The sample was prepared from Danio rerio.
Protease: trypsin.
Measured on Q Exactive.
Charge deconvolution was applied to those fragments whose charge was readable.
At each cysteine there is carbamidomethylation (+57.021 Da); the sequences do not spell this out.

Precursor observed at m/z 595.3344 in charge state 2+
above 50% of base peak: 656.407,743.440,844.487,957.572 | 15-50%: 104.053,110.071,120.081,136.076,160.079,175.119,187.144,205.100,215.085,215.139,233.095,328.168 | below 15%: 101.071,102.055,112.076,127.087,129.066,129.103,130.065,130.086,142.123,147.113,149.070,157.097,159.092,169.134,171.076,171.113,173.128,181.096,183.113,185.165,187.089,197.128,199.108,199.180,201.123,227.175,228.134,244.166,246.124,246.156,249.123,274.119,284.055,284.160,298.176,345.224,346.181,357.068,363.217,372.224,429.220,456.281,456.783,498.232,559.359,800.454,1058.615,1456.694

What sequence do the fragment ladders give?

A neutral mass of 1188.654 Da follows from the precursor at m/z 595.3344 with charge 2+.

Here is the y series, read from the C-terminus and starting from water plus a proton (19.018):
y1 175.119: +156.101 = R
y2 246.156: +71.037 = A
y3 345.224: +99.068 = V
y5 559.359: +214.135 = maybe L/I + T; order not shown
y6 656.407: +97.048 = P
y7 743.440: +87.033 = S
y8 844.487: +101.047 = T
y9 957.572: +113.085 = L/I
y10 1058.615: +101.043 = T
The last y ion falls 131.05 short of MH+, which corresponds to M

Starting from a proton (1.007), the b series reads from the N-terminus:
b2 233.095: +232.088 = maybe M + T; order not shown
b3 346.181: +113.086 = L/I

Putting the steps together: MTLTSP<214.135>VAR. This is not a full sequence. Mass does not tell L from I, so L stands for either.

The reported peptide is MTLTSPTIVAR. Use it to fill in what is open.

214.135: TI, 214.132 by calculation
Peptide mass: 1188.654 Da (calculated).

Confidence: 0.99
Marked peaks:
175.119 y1
246.156 y2
345.224 y3
559.359 y5
656.407 y6
743.440 y7
372.224 y7²⁺
844.487 y8
957.572 y9
1058.615 y10
233.095 b2
346.181 b3
363.217 y7-H2O²⁺
215.085 b2-H2O
328.168 b3-H2O
429.220 b4-H2O
205.100 a2
171.113 int(VA)
181.096 int(PT-H2O)
187.144 int(TL-CO)
197.128 int(TL-H2O)
199.108 int(PT)
215.139 int(TL)
104.053 M immonium